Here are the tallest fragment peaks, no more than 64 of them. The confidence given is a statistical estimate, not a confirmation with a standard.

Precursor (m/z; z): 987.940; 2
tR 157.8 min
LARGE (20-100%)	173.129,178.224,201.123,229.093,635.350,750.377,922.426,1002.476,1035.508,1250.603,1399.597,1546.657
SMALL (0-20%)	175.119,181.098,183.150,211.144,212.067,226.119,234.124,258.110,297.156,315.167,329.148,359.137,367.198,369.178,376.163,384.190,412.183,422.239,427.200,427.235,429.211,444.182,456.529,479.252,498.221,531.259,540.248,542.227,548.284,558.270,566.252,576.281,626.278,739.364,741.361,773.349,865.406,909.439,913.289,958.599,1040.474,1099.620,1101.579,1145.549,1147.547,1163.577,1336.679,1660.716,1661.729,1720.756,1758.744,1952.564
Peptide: SLNNFC[+45.9877]SQIGDDRPISY (99%)
Formula: C83H127N23O29S2; Calculated mass: 1973.8611 Da; Bond coverage: 12 of 16; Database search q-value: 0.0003; From protein: U4/U6 small nuclear ribonucleoprotein Prp4 (Prpf4, Q9DAW6); Measured neutral mass: 1973.865 Da
Peaks accounted for:
- 173.129: a2
- 183.150: internal PI-CO
- 201.123: b2
- 211.144: internal PI
- 229.093: internal NN
- 297.156: b3-H2O
- 315.167: b3
- 376.163: internal NNF
- 412.183: b4-NH3
- 429.211: b4
- 444.182: internal GDDR
- 479.252: y4
- 548.284: a5
- 558.270: b5-H2O
- 576.281: b5
- 635.350: y5
- 750.377: y6
- 865.406: y7
- 922.426: y8
- 1035.508: y9
- 1145.549: y10-H2O
- 1163.577: y10
- 1250.603: y11
- 1399.597: y12
- 1546.657: y13
- 1660.716: y14
- 1661.729: y14 isotope

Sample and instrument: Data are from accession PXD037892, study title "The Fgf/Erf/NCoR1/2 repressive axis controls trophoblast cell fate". Organism(s): Mus musculus. Sample conditions: strain: TSGFP trophoblast stem cell line; material: trophoblast stem cells; genotype: Tbl1x-3xFlag overexpression; treatment: PD0325901; dose: 3 µM; extract: anti-FLAG co-immunoprecipitation of nuclear extract, on-bead digest; method: Orbitrap Fusion Lumos. Cleavage enzyme: trypsin. Fragmented using HCD.